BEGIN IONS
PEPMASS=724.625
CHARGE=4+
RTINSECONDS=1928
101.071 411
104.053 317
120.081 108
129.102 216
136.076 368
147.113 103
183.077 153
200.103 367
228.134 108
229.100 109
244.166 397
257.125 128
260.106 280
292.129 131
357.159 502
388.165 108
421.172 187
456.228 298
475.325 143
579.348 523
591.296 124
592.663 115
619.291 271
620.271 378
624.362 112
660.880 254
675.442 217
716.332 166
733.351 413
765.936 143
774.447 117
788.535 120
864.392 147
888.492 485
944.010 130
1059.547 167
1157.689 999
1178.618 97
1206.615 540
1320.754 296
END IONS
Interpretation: AQYQEIMQQPMQVYPGSQLTVSKIK, probability 99%
Modified residues: none; Molecular formula: C128H207N33O39S2; Explained intensity: 84%; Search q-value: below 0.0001; Protein match: Sodium ion-translocating decarboxylase, beta subunit (Amuc_0204, B2UM99); Precursor neutral mass: 2894.471 Da; Residues whose order the peaks leave open: A1-Q2, Y3-E5, P10-M11, Q12-V13, P15-L19, T20-V21, S22-I24
Labelled peaks: 1157.689 y11, 579.348 y11(2+), 357.159 internal QPM, 888.492 y16(2+), 733.351 b6, 101.071 Imm-Q, 620.271 b5, 136.076 Imm-Y, 200.103 b2, 104.053 Imm-M, 456.228 internal PMQV, 1320.754 y12, 260.106 internal MQ, 619.291 internal PMQVY, 660.880 y12(2+), 675.442 y6, 129.102 y1-H2O, 421.172 internal YQE, 716.332 b6-NH3, 183.077 b2-NH3, 864.392 b7, 765.936 y14-NH3(2+), 475.325 y4, 292.129 internal QY, 944.010 y17-NH3(2+), 257.125 internal QQ, 774.447 y14(2+), 592.663 y16(3+), 229.100 internal PM, 228.134 internal QV, 388.165 internal MQQ, 147.113 y1

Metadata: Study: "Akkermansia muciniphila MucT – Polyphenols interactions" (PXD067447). Material from Akkermansia muciniphila ATCC BAA-835 was analysed. Experimental condition: strain: MucT (ATCC BAA-835); material: cells; medium: basal medium; treatment: vehicle control; time: 21 h. Enzymatic digestion was performed using trypsin. Note that the data were acquired on Orbitrap Exploris 480 with HCD fragmentation.